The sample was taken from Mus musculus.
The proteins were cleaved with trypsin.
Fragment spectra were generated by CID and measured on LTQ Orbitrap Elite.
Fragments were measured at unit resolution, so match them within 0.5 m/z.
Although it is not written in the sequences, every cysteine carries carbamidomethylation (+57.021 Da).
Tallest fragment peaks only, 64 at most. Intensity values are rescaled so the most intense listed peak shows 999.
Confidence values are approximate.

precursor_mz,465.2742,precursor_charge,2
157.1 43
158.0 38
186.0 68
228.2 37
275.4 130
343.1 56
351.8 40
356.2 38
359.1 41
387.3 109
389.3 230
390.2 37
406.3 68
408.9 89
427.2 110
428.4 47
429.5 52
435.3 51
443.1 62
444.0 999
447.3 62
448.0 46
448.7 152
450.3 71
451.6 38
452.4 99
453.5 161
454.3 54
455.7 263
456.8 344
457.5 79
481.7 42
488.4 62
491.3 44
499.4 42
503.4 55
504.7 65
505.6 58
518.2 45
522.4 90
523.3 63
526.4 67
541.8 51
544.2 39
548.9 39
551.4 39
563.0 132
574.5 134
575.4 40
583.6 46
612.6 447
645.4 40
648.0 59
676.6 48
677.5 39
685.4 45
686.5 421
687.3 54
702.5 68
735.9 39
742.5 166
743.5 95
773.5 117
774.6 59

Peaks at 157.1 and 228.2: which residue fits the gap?
Observed difference: 71.1. Matching residue: alanine (A). Residue mass: 71.0.

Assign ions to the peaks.
y2 = 275.4, y4 = 503.4, y5 = 574.5, y6 = 702.5, y7 = 773.5, b1 = 157.1, b2 = 228.2, b3 = 356.2, b4 = 427.2, b5 = 526.4, y6-NH3 = 685.4, y3-NH3 or y7^2 = 387.3, y5+i = 575.4, y7+i = 774.6

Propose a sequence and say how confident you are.
#1 (carb)-IAQAVEKK [85%]
#2 something unlisted [15%]

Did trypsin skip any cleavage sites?
Count: 1. Location: after K7.

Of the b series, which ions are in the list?
b1, b2, b3, b4 and b5.

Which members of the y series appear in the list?
y2, y4, y5, y6 and y7.